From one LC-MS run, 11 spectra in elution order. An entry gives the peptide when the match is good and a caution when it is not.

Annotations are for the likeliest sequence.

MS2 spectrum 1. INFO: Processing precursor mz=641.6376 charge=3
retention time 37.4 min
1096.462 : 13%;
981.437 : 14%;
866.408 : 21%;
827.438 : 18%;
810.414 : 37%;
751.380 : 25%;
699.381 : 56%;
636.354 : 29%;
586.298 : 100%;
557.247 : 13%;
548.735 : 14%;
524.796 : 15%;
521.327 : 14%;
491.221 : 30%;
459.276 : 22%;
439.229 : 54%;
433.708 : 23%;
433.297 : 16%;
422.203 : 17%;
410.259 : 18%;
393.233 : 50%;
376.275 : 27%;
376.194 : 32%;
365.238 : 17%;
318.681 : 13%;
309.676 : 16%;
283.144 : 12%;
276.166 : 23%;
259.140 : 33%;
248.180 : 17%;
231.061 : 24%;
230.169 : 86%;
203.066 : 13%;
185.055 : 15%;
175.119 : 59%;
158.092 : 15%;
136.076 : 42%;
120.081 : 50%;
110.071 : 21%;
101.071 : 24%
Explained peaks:
| m/z | ion |
|---|---|
| 101.071 | Q immonium |
| 120.081 | F immonium |
| 136.076 | Y immonium |
| 158.092 | y1-NH3 |
| 175.119 | y1 |
| 203.066 | int. DD-CO |
| 230.169 | whole tag |
| 231.061 | int. DD |
| 259.140 | y2-NH3 |
| 276.166 | y2 |
| 309.676 | b3-H2O++ |
| 318.681 | b3++ |
| 376.194 | b4++ |
| 422.203 | y3-NH3 |
| 433.708 | b5++ |
| 439.229 | y3 |
| 491.221 | b6++ |
| 521.327 | b2 |
| 548.735 | b7++ |
| 586.298 | y4 |
| 636.354 | b3 |
| 699.381 | y5 |
| 751.380 | b4 |
| 810.414 | y6-NH3 |
| 827.438 | y6 |
| 866.408 | b5 |
| 981.437 | b6 |
| 1096.462 | b7 |
Best hit: YK[TMT6plex]DDDDDQLFYTR, probability 99%
Calculated mass: 1921.8897 Da; Protein match: Multifunctional procollagen lysine hydroxylase and glycosyltransferase LH3 (PLOD3, O60568); Measured neutral mass: 1921.891 Da; Residues whose order the peaks leave open: Y1-K2

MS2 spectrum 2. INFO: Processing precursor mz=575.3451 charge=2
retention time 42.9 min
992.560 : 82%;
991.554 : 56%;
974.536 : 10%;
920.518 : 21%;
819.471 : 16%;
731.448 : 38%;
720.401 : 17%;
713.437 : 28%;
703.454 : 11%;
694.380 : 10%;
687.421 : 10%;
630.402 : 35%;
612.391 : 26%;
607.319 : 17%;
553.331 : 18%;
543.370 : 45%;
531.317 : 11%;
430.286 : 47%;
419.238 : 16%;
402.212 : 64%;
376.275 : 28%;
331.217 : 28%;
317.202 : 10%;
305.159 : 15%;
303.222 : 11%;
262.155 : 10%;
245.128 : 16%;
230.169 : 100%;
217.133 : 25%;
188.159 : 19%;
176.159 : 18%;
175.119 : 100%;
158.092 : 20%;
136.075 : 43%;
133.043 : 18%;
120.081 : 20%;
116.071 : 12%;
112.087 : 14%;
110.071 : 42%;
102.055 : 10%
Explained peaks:
| m/z | ion |
|---|---|
| 112.087 | R-NH3 immonium |
| 120.081 | F immonium |
| 158.092 | y1-NH3 |
| 175.119 | y1 |
| 217.133 | int. PF-CO |
| 230.169 | whole tag |
| 245.128 | int. PF |
| 303.222 | a1 |
| 305.159 | y2-NH3 |
| 331.217 | b1 |
| 402.212 | y3-NH3 |
| 419.238 | y3 |
| 430.286 | b2 |
| 543.370 | b3 |
| 607.319 | y5 |
| 612.391 | b4-H2O |
| 630.402 | b4 |
| 703.454 | a5 |
| 713.437 | b5-H2O |
| 720.401 | y6 |
| 731.448 | b5 |
| 819.471 | y7 |
Best hit: [TMT6plex]-TVLSTPFR, probability 99%
Calculated mass: 1148.6756 Da; Protein match: Cell division cycle 5-like protein (CDC5L, Q99459); Measured neutral mass: 1148.676 Da; Residues whose order the peaks leave open: P6-F7

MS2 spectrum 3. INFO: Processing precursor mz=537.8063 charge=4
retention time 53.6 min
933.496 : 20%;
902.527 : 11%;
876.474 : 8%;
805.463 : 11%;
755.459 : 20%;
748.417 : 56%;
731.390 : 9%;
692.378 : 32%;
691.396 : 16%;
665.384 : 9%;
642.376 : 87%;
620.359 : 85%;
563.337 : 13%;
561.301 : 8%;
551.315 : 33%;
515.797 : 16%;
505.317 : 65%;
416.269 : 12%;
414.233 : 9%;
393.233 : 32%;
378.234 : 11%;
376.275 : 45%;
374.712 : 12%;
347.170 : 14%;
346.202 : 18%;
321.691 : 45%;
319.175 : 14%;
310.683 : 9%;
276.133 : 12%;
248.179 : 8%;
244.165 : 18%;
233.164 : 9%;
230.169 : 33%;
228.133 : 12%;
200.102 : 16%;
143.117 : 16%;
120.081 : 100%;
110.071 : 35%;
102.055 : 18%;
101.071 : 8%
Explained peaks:
| m/z | ion |
|---|---|
| 102.055 | E immonium |
| 110.071 | H immonium |
| 120.081 | F immonium |
| 200.102 | int. AGA |
| 228.133 | int. LN |
| 230.169 | whole tag |
| 276.133 | int. GAF |
| 321.691 | y3++ |
| 347.170 | int. AGAF |
| 376.275 | y1 |
| 378.234 | y4++ |
| 393.233 | b1 |
| 505.317 | y2 |
| 515.797 | y7++ |
| 551.315 | y8++ |
| 620.359 | b3 |
| 642.376 | y3 |
| 691.396 | b4 |
| 731.390 | b5-NH3 |
| 748.417 | b5 |
| 755.459 | y4 |
| 876.474 | b7 |
| 902.527 | y5 |
| 933.496 | b8 |
Best hit: [TMT6plex]-YLNAGAGGIAGAFIHEK[TMT6plex] at M+1, probability 99%
Calculated mass: 2146.1941 Da; Protein match: Kynureninase (KYNU, Q16719); Measured neutral mass: 2147.196 Da (M+1 peak); Residues whose order the peaks leave open: L2-N3, A6-G7, G11-A12

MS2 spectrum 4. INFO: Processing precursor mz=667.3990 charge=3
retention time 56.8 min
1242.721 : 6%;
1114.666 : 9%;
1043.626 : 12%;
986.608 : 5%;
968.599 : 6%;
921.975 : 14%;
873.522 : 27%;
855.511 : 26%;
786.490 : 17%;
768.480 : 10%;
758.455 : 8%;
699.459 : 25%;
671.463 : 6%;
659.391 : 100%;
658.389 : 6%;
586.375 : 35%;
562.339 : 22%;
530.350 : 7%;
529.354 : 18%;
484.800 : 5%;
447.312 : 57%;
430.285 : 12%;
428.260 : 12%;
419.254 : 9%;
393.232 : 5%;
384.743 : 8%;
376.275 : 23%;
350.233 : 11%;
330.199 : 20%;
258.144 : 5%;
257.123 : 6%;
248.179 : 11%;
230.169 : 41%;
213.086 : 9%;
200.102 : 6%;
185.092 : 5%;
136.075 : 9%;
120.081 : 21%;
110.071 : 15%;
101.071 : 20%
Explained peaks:
| m/z | ion |
|---|---|
| 101.071 | Q immonium |
| 185.092 | int. PD-CO |
| 200.102 | int. AQ |
| 213.086 | int. PD |
| 230.169 | whole tag |
| 257.123 | int. GAQ |
| 258.144 | int. GLS |
| 330.199 | y4++ |
| 376.275 | y1 |
| 430.285 | b2 |
| 447.312 | y2 |
| 529.354 | b3 |
| 562.339 | y3 |
| 586.375 | b4 |
| 659.391 | y4 |
| 671.463 | a5 |
| 699.459 | b5 |
| 758.455 | y5 |
| 768.480 | b6-H2O |
| 786.490 | b6 |
| 855.511 | b7-H2O |
| 873.522 | b7 |
| 968.599 | b8-H2O |
| 986.608 | b8 |
| 1043.626 | b9 |
| 1114.666 | b10 |
| 1242.721 | b11 |
Best hit: [TMT6plex]-SIVGLSSLGAQVPDAK[TMT6plex], probability 99%
Calculated mass: 1999.1719 Da; Protein match: Dolichyl-diphosphooligosaccharide--protein glycosyltransferase subunit 2 (RPN2, P04844); Measured neutral mass: 1999.175 Da; Residues whose order the peaks leave open: S1-I2

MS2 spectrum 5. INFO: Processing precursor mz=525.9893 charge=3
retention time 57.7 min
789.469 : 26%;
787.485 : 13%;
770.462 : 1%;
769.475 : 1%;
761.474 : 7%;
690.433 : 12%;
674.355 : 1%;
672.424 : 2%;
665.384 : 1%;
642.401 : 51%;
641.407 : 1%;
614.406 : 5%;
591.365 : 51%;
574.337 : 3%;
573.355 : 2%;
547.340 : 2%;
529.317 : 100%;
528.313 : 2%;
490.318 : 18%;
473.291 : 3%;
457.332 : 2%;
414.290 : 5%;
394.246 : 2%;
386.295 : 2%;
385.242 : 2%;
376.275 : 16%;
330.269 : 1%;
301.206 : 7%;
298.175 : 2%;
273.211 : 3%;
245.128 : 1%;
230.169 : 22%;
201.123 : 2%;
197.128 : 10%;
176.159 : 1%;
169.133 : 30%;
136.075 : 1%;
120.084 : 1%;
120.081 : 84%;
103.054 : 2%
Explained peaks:
| m/z | ion |
|---|---|
| 120.081 | F immonium |
| 169.133 | int. PV-CO |
| 197.128 | int. PV |
| 201.123 | int. VT |
| 230.169 | whole tag |
| 245.128 | int. FP |
| 273.211 | a1 |
| 298.175 | int. PVT |
| 301.206 | b1 |
| 376.275 | y1 |
| 385.242 | y5-H2O++ |
| 386.295 | a2 |
| 394.246 | y5++ |
| 414.290 | b2 |
| 473.291 | y2-NH3 |
| 490.318 | y2 |
| 529.317 | b3 |
| 573.355 | y3-H2O |
| 574.337 | y3-NH3 |
| 591.365 | y3 |
| 614.406 | a4 |
| 642.401 | b4 |
| 672.424 | y4-H2O |
| 690.433 | y4 |
| 761.474 | a5 |
| 769.475 | y5-H2O |
| 770.462 | y5-NH3 |
| 787.485 | y5 |
| 789.469 | b5 |
Best hit: [TMT6plex]-AIDIFPVTNK[TMT6plex], probability 99%
Calculated mass: 1574.9438 Da; Protein match: Inactive C-alpha-formylglycine-generating enzyme 2 (SUMF2, Q8NBJ7); Measured neutral mass: 1574.946 Da; Residues whose order the peaks leave open: none

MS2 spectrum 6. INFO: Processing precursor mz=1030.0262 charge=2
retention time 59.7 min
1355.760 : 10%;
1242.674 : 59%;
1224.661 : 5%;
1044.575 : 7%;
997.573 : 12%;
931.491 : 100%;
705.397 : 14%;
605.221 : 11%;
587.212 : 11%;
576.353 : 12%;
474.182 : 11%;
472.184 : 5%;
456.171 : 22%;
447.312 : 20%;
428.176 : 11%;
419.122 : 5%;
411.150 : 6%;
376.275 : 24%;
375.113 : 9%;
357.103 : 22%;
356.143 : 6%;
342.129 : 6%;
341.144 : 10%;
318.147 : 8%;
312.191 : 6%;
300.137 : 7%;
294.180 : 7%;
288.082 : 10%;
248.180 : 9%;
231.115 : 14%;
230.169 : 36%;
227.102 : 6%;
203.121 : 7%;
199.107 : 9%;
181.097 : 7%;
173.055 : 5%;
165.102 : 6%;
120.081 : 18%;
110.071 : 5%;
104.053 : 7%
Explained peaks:
| m/z | ion |
|---|---|
| 104.053 | M immonium |
| 173.055 | b2 |
| 181.097 | int. PT-H2O |
| 199.107 | int. PT |
| 203.121 | int. VM-CO |
| 227.102 | int. PE |
| 230.169 | whole tag |
| 231.115 | int. VM |
| 288.082 | b3 |
| 294.180 | int. LPT-H2O |
| 300.137 | int. SVM-H2O |
| 312.191 | int. LPT |
| 318.147 | int. SVM |
| 356.143 | int. PEE |
| 357.103 | b4-H2O |
| 375.113 | b4 |
| 376.275 | y1 |
| 447.312 | y2 |
| 456.171 | b5-H2O |
| 474.182 | b5 |
| 576.353 | y3 |
| 587.212 | b6-H2O |
| 605.221 | b6 |
| 705.397 | y4 |
| 931.491 | y6 |
| 1044.575 | y7 |
| 1224.661 | y9-H2O |
| 1242.674 | y9 |
| 1355.760 | y10 |
Best hit: DGDSVMVLPTIPEEEAK[TMT6plex], probability 99%
Calculated mass: 2058.0394 Da; Protein match: Peroxiredoxin-6 (PRDX6, P30041); Measured neutral mass: 2058.038 Da; Residues whose order the peaks leave open: D1-G2, P9-T10, P12-E13

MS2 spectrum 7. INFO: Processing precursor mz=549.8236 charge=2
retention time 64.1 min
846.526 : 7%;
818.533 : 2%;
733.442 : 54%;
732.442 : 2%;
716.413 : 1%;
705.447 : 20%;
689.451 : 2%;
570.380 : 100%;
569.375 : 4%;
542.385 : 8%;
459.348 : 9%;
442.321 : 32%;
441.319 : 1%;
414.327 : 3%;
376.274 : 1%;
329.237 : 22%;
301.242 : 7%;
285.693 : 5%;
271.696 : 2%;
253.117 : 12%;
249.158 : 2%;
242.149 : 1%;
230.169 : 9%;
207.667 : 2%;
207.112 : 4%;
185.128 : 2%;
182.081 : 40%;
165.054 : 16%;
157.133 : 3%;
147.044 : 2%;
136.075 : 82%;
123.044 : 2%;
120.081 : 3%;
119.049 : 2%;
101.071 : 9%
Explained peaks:
| m/z | ion |
|---|---|
| 101.071 | Q immonium |
| 136.075 | Y immonium |
| 157.133 | int. LA-CO |
| 182.081 | y1 |
| 185.128 | int. LA |
| 230.169 | whole tag |
| 242.149 | int. IQ |
| 253.117 | y2 |
| 301.242 | a1 |
| 329.237 | b1 |
| 414.327 | a2 |
| 442.321 | b2 |
| 542.385 | a3 |
| 570.380 | b3 |
| 705.447 | a4 |
| 716.413 | b4-NH3 |
| 733.442 | b4 |
| 818.533 | a5 |
| 846.526 | b5 |
Best hit: [TMT6plex]-VIQYLAY, probability 99%
Calculated mass: 1097.6324 Da; Protein match: Myosin-9 (MYH9, P35579); Measured neutral mass: 1097.633 Da; Residues whose order the peaks leave open: none

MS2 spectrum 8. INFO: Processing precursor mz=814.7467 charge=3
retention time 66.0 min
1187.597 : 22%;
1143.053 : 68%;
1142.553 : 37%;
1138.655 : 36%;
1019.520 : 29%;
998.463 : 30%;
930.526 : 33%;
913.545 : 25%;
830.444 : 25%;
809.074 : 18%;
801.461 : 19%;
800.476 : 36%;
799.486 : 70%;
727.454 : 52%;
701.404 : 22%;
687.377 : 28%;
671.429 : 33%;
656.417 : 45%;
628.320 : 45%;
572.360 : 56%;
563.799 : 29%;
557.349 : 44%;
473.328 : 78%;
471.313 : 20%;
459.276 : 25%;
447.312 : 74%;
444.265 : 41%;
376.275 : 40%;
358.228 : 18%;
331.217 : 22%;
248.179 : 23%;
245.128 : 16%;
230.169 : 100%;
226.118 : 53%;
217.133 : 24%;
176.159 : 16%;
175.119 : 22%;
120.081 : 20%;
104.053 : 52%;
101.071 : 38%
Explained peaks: no ion series assigned
Best hit: unassigned
Measured neutral mass: 2441.218 Da

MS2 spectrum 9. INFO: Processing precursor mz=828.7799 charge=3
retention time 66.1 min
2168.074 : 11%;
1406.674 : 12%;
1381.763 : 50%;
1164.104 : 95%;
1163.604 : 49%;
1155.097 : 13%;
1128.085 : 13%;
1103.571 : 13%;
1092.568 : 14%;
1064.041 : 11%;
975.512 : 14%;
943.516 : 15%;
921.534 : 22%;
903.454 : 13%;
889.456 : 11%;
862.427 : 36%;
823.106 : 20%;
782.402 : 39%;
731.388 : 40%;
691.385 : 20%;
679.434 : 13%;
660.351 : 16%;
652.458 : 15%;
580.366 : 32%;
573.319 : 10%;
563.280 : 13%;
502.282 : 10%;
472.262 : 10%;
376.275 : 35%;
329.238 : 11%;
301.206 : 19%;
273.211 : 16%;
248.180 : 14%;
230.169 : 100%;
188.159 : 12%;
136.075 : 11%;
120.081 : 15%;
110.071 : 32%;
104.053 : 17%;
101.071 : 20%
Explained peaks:
| m/z | ion |
|---|---|
| 101.071 | Q immonium |
| 104.053 | M immonium |
| 120.081 | F immonium |
| 230.169 | whole tag |
| 273.211 | a1 |
| 301.206 | b1 |
| 376.275 | y1 |
| 502.282 | b4 |
| 573.319 | b5 |
| 580.366 | y3 |
| 660.351 | b6 |
| 679.434 | y4 |
| 691.385 | y10++ |
| 731.388 | b7 |
| 823.106 | parent-NH3+++ |
| 862.427 | b8 |
| 921.534 | y6 |
| 975.512 | b9 |
| 1092.568 | y19++ |
| 1103.571 | b10 |
| 1381.763 | y10 |
Best hit: [TMT6plex]-AGGSASAMLQPLLDNQVGFK[TMT6plex] with a sodium ion in place of a proton (+21.982 Da) (unlocalised), probability 90%
Protein match: Proteasome subunit beta type-1 (PSMB1, P20618); Measured neutral mass: 2483.318 Da

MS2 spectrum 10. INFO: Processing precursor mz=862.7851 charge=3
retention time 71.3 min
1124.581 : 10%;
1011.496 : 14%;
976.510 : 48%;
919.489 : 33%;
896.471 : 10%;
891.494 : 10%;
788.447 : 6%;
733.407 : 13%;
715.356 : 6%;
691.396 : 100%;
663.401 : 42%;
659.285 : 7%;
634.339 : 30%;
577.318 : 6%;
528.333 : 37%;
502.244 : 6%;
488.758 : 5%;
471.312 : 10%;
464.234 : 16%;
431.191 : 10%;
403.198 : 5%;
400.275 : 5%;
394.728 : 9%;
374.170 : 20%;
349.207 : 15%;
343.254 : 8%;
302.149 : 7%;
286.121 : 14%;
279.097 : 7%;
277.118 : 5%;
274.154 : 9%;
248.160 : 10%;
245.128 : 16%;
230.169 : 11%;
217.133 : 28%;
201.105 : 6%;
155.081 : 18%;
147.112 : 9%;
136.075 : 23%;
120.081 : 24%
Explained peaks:
| m/z | ion |
|---|---|
| 120.081 | F immonium |
| 136.075 | Y immonium |
| 230.169 | whole tag |
| 349.207 | a1 |
Best hit: [TMT6plex]-M[Oxidation]FYFRGC[Carbamidomethyl]GRWVAVSFTK[TMT6plex], probability 30%; alternatively [TMT6plex]-LVSGSDDFTLFLWSPAEDK[TMT6plex] at M+1, probability 15%
More than one sequence is compatible with the scan.
Measured neutral mass: 2585.333 Da

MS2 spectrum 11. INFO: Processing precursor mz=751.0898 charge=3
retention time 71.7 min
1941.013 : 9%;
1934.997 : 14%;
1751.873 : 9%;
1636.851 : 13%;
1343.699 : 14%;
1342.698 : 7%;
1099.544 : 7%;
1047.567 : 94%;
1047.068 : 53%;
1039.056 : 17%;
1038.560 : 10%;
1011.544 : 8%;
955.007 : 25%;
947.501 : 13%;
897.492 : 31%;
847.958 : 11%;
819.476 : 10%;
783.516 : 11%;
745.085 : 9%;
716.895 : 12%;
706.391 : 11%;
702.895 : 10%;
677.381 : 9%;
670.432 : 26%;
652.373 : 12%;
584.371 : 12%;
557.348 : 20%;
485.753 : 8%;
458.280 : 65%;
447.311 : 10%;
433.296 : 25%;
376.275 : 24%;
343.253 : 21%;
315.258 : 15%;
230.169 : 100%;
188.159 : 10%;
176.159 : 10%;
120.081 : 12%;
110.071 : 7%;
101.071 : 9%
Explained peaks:
| m/z | ion |
|---|---|
| 101.071 | Q immonium |
| 230.169 | whole tag |
| 315.258 | a1 |
| 343.253 | b1 |
| 376.275 | y1 |
| 433.296 | y2 |
| 458.280 | b2 |
| 485.753 | y7++ |
| 557.348 | b3 |
| 670.432 | b4 |
| 706.391 | y5 |
| 745.085 | parent-H2O+++ |
| 783.516 | b5 |
| 819.476 | y6 |
| 847.958 | y13++ |
| 897.492 | y14++ |
| 955.007 | y15++ |
| 1099.544 | y8 |
Best hit: [TMT6plex]-IDVLLQQIEELGSEGK[TMT6plex] with a sodium ion in place of a proton (+21.982 Da); the site is not settled, probability 90%
Protein match: Luc7-like protein 3 (LUC7L3, O95232); Measured neutral mass: 2250.248 Da

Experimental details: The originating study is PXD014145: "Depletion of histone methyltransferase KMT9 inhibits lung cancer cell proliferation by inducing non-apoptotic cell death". The sample was sourced from Homo sapiens. The study asks what the histone methyltransferase KMT9 does in lung cancer cells. A549 lung adenocarcinoma cells were transfected with control siRNA or siRNA against KMT9alpha (4 replicates each), and proteomes were compared by TMT multiplexing alongside RNA-Seq and functional assays. Sample conditions: strain: A549; material: cells; time: 3 days after transfection; medium: DMEM with 10% fetal calf serum; mixed conditions: siControl and siKMT9alpha knock-down, 4 replicates each. Digestion protease: trypsin. Instrument: Q Exactive; fragmentation: HCD.